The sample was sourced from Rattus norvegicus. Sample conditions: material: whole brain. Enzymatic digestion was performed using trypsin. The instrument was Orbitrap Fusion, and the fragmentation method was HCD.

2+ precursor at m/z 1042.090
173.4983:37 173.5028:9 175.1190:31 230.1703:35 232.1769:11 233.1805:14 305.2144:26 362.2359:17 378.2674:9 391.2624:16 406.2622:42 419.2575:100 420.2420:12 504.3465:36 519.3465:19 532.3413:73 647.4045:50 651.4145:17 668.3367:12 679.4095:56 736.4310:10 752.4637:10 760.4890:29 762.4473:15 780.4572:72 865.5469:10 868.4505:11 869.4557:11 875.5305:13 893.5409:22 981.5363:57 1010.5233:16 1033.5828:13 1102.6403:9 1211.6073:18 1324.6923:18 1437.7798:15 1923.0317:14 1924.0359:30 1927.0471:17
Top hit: [TMTpro]-TLQLLNDLSIGYSSVR (confident)
Modified residues: a TMTpro tag on the N-terminus; Calculated monoisotopic mass: 2082.1646 Da; Explained intensity: 31%; Protein's organism: Rattus norvegicus; Order not fixed by the main ion series: L5-D7, S9-I10, G11-V15
Labelled peaks:
y1 175.1190
cleaved tag 305.2144
a1 378.2674
b1 406.2622
b2 519.3465
b3 647.4045
y6 668.3367
b4 760.4890
y8 868.4505
y8 13C 869.4557
y9 981.5363
parent-NH3++ 1033.5828
b7 1102.6403